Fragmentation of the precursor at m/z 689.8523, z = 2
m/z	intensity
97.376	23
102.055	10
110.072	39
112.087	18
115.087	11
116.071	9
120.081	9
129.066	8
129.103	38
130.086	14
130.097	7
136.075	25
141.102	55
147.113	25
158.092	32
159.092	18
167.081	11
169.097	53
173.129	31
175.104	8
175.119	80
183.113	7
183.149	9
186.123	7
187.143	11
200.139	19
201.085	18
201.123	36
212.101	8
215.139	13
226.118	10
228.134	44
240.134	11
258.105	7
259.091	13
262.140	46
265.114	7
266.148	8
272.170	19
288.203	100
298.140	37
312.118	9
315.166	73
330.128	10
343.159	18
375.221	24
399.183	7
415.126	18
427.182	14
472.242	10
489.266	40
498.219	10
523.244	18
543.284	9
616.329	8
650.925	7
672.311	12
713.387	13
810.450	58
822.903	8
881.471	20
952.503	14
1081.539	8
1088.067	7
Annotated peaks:
175.119,y(1) +R
288.203,y(2) +L
713.387,y(7)
810.450,y(8) +P
169.097,b(2) +PA
298.140,b(3) +E
427.182,b(4) +E
498.219,b(5) +A
158.092,y(1)-NH3
141.102,a(2)
240.134,int(AAP)
266.148,int(APP)
312.118,int(AEE-H2O)
330.128,int(AEE)
102.055,imm(E)
112.087,imm(R-NH3)
Likeliest peptide: PAEEAAPPAAADLR [99%]
Formula: C59H95N17O21
Theoretical neutral mass: 1377.6888 Da
Bond coverage: 8 of 13
Protein match: Flagellar associated protein (CHLRE_14g614850v5, A0A2K3CXH6)
Location: 1285-1298
Taxon: Chlamydomonas reinhardtii
Residues whose order the peaks leave open: P1-A2, P8-D12

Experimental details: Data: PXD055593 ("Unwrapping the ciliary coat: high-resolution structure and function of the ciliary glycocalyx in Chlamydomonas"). Organism: Chlamydomonas reinhardtii. Sample details: strain: M32; genotype: wild type; material: isolated cilia. The digestion used trypsin. Instrument: Q Exactive HF (fragmentation by HCD).